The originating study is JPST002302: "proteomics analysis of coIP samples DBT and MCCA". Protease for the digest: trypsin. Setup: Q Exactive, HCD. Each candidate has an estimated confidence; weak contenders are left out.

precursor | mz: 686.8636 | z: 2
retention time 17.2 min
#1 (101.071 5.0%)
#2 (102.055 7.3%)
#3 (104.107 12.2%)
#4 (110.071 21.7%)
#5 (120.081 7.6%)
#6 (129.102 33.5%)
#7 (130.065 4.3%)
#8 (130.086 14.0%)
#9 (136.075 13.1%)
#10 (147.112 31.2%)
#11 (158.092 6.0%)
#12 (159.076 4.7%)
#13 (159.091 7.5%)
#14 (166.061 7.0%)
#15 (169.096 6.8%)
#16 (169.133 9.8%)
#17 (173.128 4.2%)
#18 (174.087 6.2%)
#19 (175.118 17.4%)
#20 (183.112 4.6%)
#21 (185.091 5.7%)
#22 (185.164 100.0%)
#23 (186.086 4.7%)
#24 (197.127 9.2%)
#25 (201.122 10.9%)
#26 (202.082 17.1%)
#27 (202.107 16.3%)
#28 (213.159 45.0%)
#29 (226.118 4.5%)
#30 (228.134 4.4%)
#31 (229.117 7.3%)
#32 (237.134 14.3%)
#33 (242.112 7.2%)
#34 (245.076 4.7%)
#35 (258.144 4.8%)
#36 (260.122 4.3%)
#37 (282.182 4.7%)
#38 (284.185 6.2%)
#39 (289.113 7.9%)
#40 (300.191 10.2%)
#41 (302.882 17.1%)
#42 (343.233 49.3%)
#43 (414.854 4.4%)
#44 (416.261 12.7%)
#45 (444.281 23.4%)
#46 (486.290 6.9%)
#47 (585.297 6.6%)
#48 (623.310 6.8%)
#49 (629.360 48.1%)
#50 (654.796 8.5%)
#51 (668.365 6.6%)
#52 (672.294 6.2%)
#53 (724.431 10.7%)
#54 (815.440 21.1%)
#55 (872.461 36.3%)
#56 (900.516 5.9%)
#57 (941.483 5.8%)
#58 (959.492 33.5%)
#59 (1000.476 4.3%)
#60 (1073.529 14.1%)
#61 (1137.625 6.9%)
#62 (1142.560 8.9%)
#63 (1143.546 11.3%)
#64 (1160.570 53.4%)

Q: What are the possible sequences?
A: VLSNSGWGQTPVK
Estimated confidence: 0.99
Not ruled out: none found

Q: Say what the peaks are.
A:
185.164  a2
1160.570  y11
343.233  y3
629.360  y6
213.159  b2
872.461  y8
129.102  y1-H2O
959.492  y9
147.112  y1
444.281  y4
815.440  y7
202.082  int(SN)
1073.529  y10
130.086  y1-NH3
1143.546  y11-NH3
201.122  int(LS)
300.191  b3
169.133  int(PV-CO)
197.127  int(PV)
1142.560  y11-H2O
289.113  int(SNS)
159.091  imm W
174.087  int(SN-CO)
158.092  int(GQ-CO)
941.483  y9-H2O
101.071  imm Q
186.086  int(GQ)
282.182  b3-H2O
183.112  int(LS-H2O)
173.128  int(LS-CO)